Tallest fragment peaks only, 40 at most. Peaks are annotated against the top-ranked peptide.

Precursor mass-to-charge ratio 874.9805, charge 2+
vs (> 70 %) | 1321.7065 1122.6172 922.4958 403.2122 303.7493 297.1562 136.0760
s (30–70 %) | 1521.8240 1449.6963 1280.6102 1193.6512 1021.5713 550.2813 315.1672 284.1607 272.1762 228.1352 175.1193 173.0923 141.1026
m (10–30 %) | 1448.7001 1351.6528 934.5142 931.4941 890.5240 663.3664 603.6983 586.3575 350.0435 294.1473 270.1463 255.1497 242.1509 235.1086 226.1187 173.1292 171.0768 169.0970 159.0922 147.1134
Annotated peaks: 175.1193 [y1]; 922.4958 [y8]; 1021.5713 [y9]; 1122.6172 [y10]; 1193.6512 [y11]; 1321.7065 [y12]; 1521.8240 [y14]; 228.1352 [b2]; 315.1672 [b3]; 297.1562 [b3-H2O]
Interpretation: VQSLQATVGTFESILR
Match confidence: 99%
Runners-up: -
PTMs: none
Molecular formula: C77H129N21O25
Calculated monoisotopic mass: 1747.9468 Da
Intensity explained: 39%
Source protein: Cytoskeleton associated protein 4 (CKAP4, F6VUR4)
Residues: 145-160
Protein's organism: Equus caballus
Measured neutral mass: 1747.946 Da
Further peaks fit a co-eluting peptide: WLPAGC(cam)ETAVLFPMR [z=2] - 403.2122 [y3]; 550.2813 [y4]; 663.3664 [y5]; 934.5142 [y8]; 1280.6102 [y11]; 1351.6528 [y12]; 1448.7001 [y13]

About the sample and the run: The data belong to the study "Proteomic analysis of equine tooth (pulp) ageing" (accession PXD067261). Sample source (organism): Equus caballus. Experimental condition: material: dental pulp of cheek tooth; extract: guanidine hydrochloride extract. Protease used: trypsin. Acquisition was done on Q Exactive HF.